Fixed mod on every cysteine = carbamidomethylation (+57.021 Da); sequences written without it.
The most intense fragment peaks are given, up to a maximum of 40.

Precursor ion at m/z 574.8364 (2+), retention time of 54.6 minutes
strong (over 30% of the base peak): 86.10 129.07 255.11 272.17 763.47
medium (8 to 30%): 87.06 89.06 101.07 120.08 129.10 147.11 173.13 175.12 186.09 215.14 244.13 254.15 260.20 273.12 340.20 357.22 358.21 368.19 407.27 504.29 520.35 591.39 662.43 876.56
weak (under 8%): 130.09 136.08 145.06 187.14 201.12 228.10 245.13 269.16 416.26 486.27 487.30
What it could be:
  AGGSITAALFLK (0.99)
Modifications: none
Molecular formula: C53H89N13O15
Mass error: -1.6 ppm
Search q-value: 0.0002
Measured neutral mass: 1147.658 Da
Order not shown by the fragments: A1-G2
Annotation: 86.10 imm L/I, 763.47 y7, 255.11 b4-H2O, 129.07 b2, 120.08 imm F, 662.43 y6, 407.27 y3, 147.11 y1, 273.12 b4, 186.09 b3, 101.07 a2, 260.20 y2, 591.39 y5, 244.13 internal TAA, 129.10 y1-H2O, 173.13 internal SI-CO, 215.14 internal IT, 520.35 y4, 357.22 internal ITAA, 368.19 b5-H2O, 876.56 y8, 130.09 y1-NH3, 145.06 internal GS, 201.12 internal SI, 245.13 a4, 187.14 internal IT-CO

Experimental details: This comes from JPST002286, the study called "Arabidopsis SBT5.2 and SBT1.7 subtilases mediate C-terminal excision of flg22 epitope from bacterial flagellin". Experimental condition: organism: Arabidopsis thaliana; strain: Columbia; material: submerged culture medium; genotype: wild type; medium: B5 liquid medium with 1% sucrose; extract: Lys-C/trypsin digest. The protease used was trypsin. Tandem mass spectra were obtained on Q Exactive by means of HCD fragmentation.